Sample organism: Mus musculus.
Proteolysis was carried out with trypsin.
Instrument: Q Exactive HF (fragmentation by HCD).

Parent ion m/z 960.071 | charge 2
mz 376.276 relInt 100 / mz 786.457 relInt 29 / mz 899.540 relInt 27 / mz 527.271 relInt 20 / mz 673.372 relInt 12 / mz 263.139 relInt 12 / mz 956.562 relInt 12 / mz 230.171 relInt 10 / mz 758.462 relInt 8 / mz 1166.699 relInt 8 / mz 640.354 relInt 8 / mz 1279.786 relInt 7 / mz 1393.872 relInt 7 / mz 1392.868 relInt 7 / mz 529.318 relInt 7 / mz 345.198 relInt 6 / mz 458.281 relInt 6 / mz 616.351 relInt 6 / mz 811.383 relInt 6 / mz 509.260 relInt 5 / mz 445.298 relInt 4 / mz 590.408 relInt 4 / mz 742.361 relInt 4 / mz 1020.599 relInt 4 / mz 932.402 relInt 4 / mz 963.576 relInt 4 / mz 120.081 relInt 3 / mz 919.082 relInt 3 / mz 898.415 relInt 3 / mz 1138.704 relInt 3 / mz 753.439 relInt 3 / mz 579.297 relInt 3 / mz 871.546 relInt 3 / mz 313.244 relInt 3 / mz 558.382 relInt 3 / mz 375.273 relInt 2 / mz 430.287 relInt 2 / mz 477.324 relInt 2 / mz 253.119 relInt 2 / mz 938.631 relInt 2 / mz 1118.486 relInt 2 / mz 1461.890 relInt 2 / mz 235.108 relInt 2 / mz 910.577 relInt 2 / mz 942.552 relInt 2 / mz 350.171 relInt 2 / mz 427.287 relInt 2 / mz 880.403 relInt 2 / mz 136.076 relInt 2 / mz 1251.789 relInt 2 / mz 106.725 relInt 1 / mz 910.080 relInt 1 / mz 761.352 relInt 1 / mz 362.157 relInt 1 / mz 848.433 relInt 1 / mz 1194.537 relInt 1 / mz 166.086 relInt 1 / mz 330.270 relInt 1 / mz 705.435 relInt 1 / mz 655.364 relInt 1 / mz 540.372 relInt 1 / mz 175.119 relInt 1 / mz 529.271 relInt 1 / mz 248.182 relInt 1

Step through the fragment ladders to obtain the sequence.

From precursor m/z 960.071 and charge 2+, the neutral mass comes to 1918.127 Da.

From the C-terminus, the y series, with water plus one proton (19.018) as its origin:
y1 376.276: +357.258 = K(+229.16)
y2 527.271: +150.995 = C(+47.98)
y3 640.354: +113.083 = L/I
y4 753.439: +113.085 = L/I
y6 963.576: +210.137 = a gap, perhaps L/I + P
y7 1020.599: +57.023 = G
Interval from the last y ion to the full peptide (MH+): 898.54 = unidentified residues

With a proton (1.007) as the starting point, the b ladder from the N-terminus reads:
b1 345.198: +344.191 = D with the terminal +229.16
b2 458.281: +113.083 = L/I
b3 529.318: +71.037 = A
b4 616.351: +87.033 = S
b5 673.372: +57.021 = G
b6 786.457: +113.085 = L/I
b7 899.540: +113.083 = L/I
b8 956.562: +57.022 = G
b10 1166.699: +210.137 = a gap, perhaps L/I + P
b11 1279.786: +113.087 = L/I
b12 1392.868: +113.082 = L/I
(MH+ - H2O) less the final b ion: 508.26 = unidentified residues

These singly charged ions give only part of the sequence: [+229.1629]-DLASGLLG[210.137]LLC[+47.9847]K[+229.1629]. Each L may be isoleucine.

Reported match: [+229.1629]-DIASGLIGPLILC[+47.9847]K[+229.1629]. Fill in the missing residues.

The gap of 210.137 is PL, calculated 210.137.
Its calculated mass is 1918.121 Da, and the precursor gives 1918.127.

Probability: 0.90
Assignments: 376.276 y1 +K[+229.1629], 527.271 y2 +C[+47.9847], 640.354 y3 +L, 753.439 y4 +I, 963.576 y6 +PL, 1020.599 y7 +G, 345.198 b1 +[+229.1629]-D, 458.281 b2 +I, 529.318 b3 +A, 616.351 b4 +S, 673.372 b5 +G, 786.457 b6 +L, 899.540 b7 +I, 956.562 b8 +G, 1166.699 b10 +PL, 1279.786 b11 +I, 1392.868 b12 +L, 509.260 y2-H2O, 655.364 b5-H2O, 430.287 a2, 758.462 a6, 871.546 a7, 1138.704 a10, 1251.789 a11, 230.171 whole tag, 1393.872 b12 iso1